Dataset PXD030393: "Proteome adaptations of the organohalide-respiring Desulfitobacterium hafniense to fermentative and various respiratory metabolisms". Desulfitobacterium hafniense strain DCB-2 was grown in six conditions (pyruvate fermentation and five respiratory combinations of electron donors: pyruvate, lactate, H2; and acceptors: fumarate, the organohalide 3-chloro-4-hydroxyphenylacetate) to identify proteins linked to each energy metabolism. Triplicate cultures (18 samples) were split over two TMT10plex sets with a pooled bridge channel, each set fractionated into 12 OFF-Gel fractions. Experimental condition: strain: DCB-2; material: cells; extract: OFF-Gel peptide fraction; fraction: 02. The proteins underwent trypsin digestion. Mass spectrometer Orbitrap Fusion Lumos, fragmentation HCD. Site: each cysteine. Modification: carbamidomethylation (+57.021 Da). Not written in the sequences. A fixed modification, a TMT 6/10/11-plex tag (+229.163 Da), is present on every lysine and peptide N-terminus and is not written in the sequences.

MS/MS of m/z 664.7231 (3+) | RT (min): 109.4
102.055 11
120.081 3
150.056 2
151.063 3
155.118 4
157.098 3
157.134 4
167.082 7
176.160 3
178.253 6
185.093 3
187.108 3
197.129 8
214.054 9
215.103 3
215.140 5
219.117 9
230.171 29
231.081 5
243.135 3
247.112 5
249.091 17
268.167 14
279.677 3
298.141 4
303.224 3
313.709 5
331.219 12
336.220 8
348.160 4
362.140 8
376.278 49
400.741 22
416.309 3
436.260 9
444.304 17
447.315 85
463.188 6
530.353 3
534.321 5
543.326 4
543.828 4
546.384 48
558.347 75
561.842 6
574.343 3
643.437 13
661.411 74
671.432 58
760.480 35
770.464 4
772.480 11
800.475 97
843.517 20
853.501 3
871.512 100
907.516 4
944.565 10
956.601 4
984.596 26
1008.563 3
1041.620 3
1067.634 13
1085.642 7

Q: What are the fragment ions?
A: 102.055 imm. E, 187.108 int VD-CO, 197.129 int LT-H2O, 215.103 int VD, 215.140 int LT, 219.117 int M[+15.9949]V-CO, 230.171 tag ion, 231.081 int TM[+15.9949]-H2O, 243.135 int IE, 247.112 int M[+15.9949]V, 249.091 int TM[+15.9949], 303.224 a1, 331.219 b1, 348.160 int TM[+15.9949]V, 362.140 int M[+15.9949]VD, 376.278 y1, 416.309 a2, 444.304 b2, 447.315 y2, 463.188 int TM[+15.9949]VD, 530.353 a3, 546.384 y3, 558.347 b3, 643.437 a4, 661.411 y4, 671.432 b4, 760.480 y5, 772.480 a5, 800.475 b5, 843.517 a6, 853.501 b6-H2O, 871.512 b6, 907.516 y6, 944.565 y7-CH4SO, 956.601 a7, 984.596 b7, 1008.563 y7, 1067.634 b8-H2O, 1085.642 b8

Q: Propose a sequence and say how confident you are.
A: TINIEALTM[+15.9949]VDVAK, firm